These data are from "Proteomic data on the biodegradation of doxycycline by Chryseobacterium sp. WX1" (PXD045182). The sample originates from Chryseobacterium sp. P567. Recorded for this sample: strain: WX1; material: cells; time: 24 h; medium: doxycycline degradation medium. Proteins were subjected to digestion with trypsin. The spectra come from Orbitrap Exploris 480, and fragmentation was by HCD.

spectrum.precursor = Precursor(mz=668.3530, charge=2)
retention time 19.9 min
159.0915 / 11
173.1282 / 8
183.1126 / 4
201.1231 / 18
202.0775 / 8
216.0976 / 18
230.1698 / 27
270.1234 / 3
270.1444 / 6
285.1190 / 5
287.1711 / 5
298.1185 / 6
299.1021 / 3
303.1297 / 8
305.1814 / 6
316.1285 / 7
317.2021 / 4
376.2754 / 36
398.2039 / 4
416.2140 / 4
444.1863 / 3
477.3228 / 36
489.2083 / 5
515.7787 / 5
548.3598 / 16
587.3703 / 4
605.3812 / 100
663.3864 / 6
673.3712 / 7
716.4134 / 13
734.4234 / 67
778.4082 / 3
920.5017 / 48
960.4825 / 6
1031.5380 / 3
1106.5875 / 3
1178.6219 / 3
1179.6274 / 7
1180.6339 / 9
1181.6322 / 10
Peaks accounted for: 376.2754 = y1, 477.3228 = y2, 548.3598 = y3, 605.3812 = y4, 734.4234 = y5, 920.5017 = y6, 201.1231 = b2, 416.2140 = b4, 587.3703 = y4-H2O, 716.4134 = y5-H2O, 1031.5380 = y7-NH3, 515.7787 = y7-H2O++, 183.1126 = b2-H2O, 270.1444 = b3-H2O, 398.2039 = b4-H2O, 173.1282 = a2, 216.0976 = internal-SQ, 285.1190 = internal-SSQ-H2O, 298.1185 = internal-WE-H2O, 303.1297 = internal-SSQ, 316.1285 = internal-WE, 444.1863 = internal-QWE, 489.2083 = internal-SSQW, 159.0915 = immonium W, 230.1698 = tag ion
Ranked matches: {"ISSQWEGATK(tmt)": "90%"}
Mods: a TMT 6/10/11-plex tag on K10
Elemental formula: C56[13C]4H95N14[15N]O19
Theoretical neutral mass: 1334.7033 Da
Error: -8.9 ppm
Backbone bonds with an ion: 7 of 9
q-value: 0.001
Stretches of unproven order: I1-S2, S3-Q4